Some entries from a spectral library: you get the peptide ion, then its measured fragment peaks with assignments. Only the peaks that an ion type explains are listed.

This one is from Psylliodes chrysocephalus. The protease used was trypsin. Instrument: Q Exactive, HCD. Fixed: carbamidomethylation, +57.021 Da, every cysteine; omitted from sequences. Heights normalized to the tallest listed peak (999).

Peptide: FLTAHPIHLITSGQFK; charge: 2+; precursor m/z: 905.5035
129.10	94	y(1)-H2O
130.09	35	y(1)-NH3
147.11	92	y(1)
181.11	19	int. AH-CO
209.10	29	int. AH
215.14	19	int. LT
233.17	113	a(2)
235.12	30	int. HP
261.16	122	b(2)
276.17	23	y(2)-H2O
294.18	208	y(2)
310.15	86	int. TAH
344.20	90	b(3)-H2O
348.20	28	int. HPI
362.21	105	b(3)
415.24	136	b(4)-H2O
433.24	28	b(4)
459.26	24	b(8) 2+
461.29	65	int. PIHL
479.26	106	y(4)
515.79	64	b(9) 2+
542.31	541	a(5)
552.29	65	b(5)-H2O
566.29	90	y(5)
570.30	480	b(5)
572.33	38	b(10) 2+
574.37	35	int. PIHLI
620.85	110	y(11) 2+
622.86	24	b(11) 2+
667.34	238	b(6)
680.38	104	y(12)-H2O 2+
685.88	62	b(13)-H2O 2+
689.39	168	y(12) 2+
694.89	20	b(13) 2+
724.90	63	y(13) 2+
758.92	163	b(14) 2+
775.43	143	y(14) 2+
780.43	180	b(7)
831.97	21	y(15) 2+
832.46	96	b(15) 2+
893.51	89	y(8)
896.51	116	prec-H2O 2+
897.00	146	prec-NH3 2+
917.50	90	b(8)
1030.57	264	b(9)
1143.66	198	b(10)
1222.71	44	y(11)-H2O
1223.68	37	y(11)-NH3
1226.68	20	b(11)-H2O
1240.70	999	y(11)
1377.76	81	y(12)
1388.78	24	b(13)
1448.80	19	y(13)
1516.82	70	b(14)
ID confidence: very strong

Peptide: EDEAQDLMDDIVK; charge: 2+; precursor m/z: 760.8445
129.10	337	y(1)-H2O
130.09	172	y(1)-NH3
147.11	412	y(1)
217.08	165	a(2)
227.07	622	b(2)-H2O
245.08	530	b(2)
246.18	268	y(2)
315.13	115	int. AQD
356.11	800	b(3)-H2O
359.26	152	y(3)
362.10	128	int. MDD
374.12	446	b(3)
427.14	414	b(4)-H2O
445.16	138	b(4)
474.29	247	y(4)
475.18	121	int. DLMD
529.76	146	y(9)-H2O 2+
589.32	392	y(5)
670.23	144	b(6)-H2O
720.36	672	y(6)
833.45	455	y(7)
948.47	999	y(8)
1059.50	429	y(9)-NH3
1076.53	410	y(9)
1147.57	349	y(10)
ID confidence: very strong

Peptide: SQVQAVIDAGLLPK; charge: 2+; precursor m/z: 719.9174
101.07	44	imm Q
129.10	47	y(1)-H2O
147.11	47	y(1)
188.10	24	a(2)
198.09	33	b(2)-H2O
199.07	71	b(2)-NH3
200.10	29	int. QA
200.14	19	int. QV-CO
201.12	47	int. ID-CO
216.10	999	b(2)
226.15	40	y(2)-H2O
228.13	159	int. QV
229.12	22	int. ID
242.15	35	int. AGL
244.17	280	y(2)
297.16	21	b(3)-H2O
298.14	27	b(3)-NH3
299.17	120	int. VQA
315.17	225	b(3)
357.18	48	int. IDAG
357.25	90	y(3)
398.24	24	int. VQAV
426.20	30	b(4)-NH3
443.22	42	b(4)
496.25	33	b(5)-H2O
497.24	49	b(5)-NH3
514.26	102	b(5)
527.36	35	y(5)
553.83	39	y(11)-H2O 2+
596.31	26	b(6)-NH3
598.40	98	y(6)
613.33	27	b(6)
713.42	130	y(7)
826.50	211	y(8)
925.57	191	y(9)
996.61	258	y(10)
1107.65	67	y(11)-NH3
1124.67	161	y(11)
1223.74	110	y(12)
ID confidence: very strong